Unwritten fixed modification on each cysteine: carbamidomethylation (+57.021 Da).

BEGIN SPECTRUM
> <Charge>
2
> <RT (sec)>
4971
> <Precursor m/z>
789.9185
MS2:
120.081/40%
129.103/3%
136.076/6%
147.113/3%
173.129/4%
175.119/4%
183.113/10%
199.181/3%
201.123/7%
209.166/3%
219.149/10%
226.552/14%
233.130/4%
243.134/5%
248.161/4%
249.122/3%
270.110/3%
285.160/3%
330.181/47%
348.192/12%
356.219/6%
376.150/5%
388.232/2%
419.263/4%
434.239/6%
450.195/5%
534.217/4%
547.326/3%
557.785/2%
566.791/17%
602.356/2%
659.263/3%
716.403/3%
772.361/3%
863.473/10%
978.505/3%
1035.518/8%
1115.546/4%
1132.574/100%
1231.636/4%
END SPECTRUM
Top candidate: VTFVPGDFNTLVNR (confident, 99%)
Modified residues: none; Molecular formula: C72H111N19O21; Precursor error: +1.4 ppm; Protein match: ABC-type dipeptide transport system, periplasmic component (Ferpe_1837, H9UEE5); Protein positions: 433-446; Species: Fervidobacterium pennivorans; Neutral mass: 1577.822 Da; Residues whose order the peaks leave open: V1-T2, T10-L11, V12-N13
Assigned peaks:
1132.574 → y_10
330.181 → b_3-H2O
120.081 → immonium F
566.791 → y_10++
348.192 → b_3
863.473 → y_7
183.113 → b_2-H2O
1035.518 → y_9
201.123 → b_2
1231.636 → y_11
1115.546 → y_10-NH3
175.119 → y_1
173.129 → a_2
270.110 → int. PGD
249.122 → int. TF
978.505 → y_8
716.403 → y_6
388.232 → y_3
557.785 → y_10-H2O++
602.356 → y_5

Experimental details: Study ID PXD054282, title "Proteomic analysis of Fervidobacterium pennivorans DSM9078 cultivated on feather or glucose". The sample was obtained from Fervidobacterium pennivorans DSM 9078. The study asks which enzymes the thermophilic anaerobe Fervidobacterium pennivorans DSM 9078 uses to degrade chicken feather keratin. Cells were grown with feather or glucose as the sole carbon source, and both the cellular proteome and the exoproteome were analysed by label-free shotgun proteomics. Recorded for this sample: strain: DSM 9078; genome: CP003260. Proteins were subjected to digestion with trypsin. The peptides were measured on Orbitrap Exploris 480.